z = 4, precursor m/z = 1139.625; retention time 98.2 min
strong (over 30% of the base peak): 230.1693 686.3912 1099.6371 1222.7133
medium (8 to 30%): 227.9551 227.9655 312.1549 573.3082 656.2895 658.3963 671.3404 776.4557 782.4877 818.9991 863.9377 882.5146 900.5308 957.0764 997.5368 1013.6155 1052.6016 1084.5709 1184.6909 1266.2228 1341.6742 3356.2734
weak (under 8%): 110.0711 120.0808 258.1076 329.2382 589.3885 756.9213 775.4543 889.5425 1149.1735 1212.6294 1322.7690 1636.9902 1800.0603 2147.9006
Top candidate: (tmt)-DK(succ)IPVDSQEATNVANIYAVGDIIYGK(tmt)PELTPVAVLAGR 90%
Molecular formula: C199[13C]8H334N48[15N]2O64 | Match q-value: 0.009 | Organism: Drosophila melanogaster | Residues the ladder does not order: D1-K2, P4-V5, A10-V13, A14-N15, G20-D21, G25-K26, P27-T30, P31-R38
Explained peaks: 782.4877 [y8] | 1222.7133 [y12] | 1636.9902 [y14] | 818.9991 [y14++] | 1800.0603 [y15] | 900.5308 [y15++] | 957.0764 [y16++] | 1013.6155 [y17++] | 1099.6371 [y19++] | 1149.1735 [y20++] | 1184.6909 [y21++] | 1266.2228 [y22++] | 1322.7690 [y23++] | 573.3082 [b2] | 686.3912 [b3] | 882.5146 [b5] | 997.5368 [b6] | 1084.5709 [b7] | 1212.6294 [b8] | 1341.6742 [b9] | 671.3404 [b9++] | 863.9377 [b13++] | 658.3963 [a3] | 258.1076 [int QE] | 312.1549 [int PVD] | 656.2895 [int PVDSQE] | 230.1693 [cleaved tag]

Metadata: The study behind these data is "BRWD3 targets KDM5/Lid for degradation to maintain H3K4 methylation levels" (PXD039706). In terms of species, the sample is from Drosophila melanogaster. Conditions of this sample: material: embryos; time: 18-24 h after egg laying; extract: anti-HA immunoprecipitation; mixed conditions: BRWD3-HA IP and Oregon-R control IP, 3 replicates each. The protease used was trypsin. MS2 spectra: HCD, acquired on Orbitrap Fusion.